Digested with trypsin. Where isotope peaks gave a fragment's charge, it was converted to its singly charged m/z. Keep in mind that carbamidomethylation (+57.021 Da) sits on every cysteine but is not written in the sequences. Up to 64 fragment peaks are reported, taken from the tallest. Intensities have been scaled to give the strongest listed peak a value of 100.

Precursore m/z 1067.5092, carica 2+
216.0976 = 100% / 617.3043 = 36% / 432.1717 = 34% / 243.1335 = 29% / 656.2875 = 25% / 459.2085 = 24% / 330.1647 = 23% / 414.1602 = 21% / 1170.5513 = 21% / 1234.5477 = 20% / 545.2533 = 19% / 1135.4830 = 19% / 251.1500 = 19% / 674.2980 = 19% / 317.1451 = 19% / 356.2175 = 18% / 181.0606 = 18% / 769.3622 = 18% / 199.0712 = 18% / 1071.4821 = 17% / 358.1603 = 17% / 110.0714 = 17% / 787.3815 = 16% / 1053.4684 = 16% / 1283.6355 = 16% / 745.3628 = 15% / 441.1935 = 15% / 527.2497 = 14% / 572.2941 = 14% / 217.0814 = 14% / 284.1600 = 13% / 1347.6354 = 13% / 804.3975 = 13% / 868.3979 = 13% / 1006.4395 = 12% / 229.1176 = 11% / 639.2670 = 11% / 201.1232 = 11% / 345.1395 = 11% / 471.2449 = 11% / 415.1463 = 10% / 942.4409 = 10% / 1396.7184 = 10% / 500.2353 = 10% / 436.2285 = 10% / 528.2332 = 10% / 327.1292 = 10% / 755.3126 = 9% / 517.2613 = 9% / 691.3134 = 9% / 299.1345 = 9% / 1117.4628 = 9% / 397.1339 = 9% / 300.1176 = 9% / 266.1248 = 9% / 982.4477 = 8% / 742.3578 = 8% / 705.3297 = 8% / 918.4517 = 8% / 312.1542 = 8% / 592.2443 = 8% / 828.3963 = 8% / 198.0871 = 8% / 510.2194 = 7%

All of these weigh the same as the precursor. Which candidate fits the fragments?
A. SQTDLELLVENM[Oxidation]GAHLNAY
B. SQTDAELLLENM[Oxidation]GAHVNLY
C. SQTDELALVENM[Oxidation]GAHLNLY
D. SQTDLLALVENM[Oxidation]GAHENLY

Answer A: SQTDLELLVENM[Oxidation]GAHLNAY.

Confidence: 99%
Identified fragments:
mz,ion
617.3043,y5
745.3628,y7
1006.4395,y9
1135.4830,y10
1234.5477,y11
1347.6354,y12
216.0976,b2
317.1451,b3
432.1717,b4
545.2533,b5
674.2980,b6
787.3815,b7
828.3963,y8-CH4SO
942.4409,y9-CH4SO
1071.4821,y10-CH4SO
1117.4628,y10-H2O
1170.5513,y11-CH4SO
1283.6355,y12-CH4SO
1396.7184,y13-CH4SO
198.0871,b2-H2O
199.0712,b2-NH3
299.1345,b3-H2O
300.1176,b3-NH3
414.1602,b4-H2O
415.1463,b4-NH3
527.2497,b5-H2O
528.2332,b5-NH3
656.2875,b6-H2O
517.2613,a5
201.1232,internal DL-CO
217.0814,internal TD
229.1176,internal DL
243.1335,internal LE
251.1500,internal HL
266.1248,internal GAH
312.1542,internal TDL-H2O
327.1292,internal QTD-H2O
330.1647,internal TDL
345.1395,internal QTD
356.2175,internal LEL
358.1603,internal DLE
436.2285,internal AHLN
459.2085,internal TDLE
471.2449,internal DLEL
110.0714,immonium H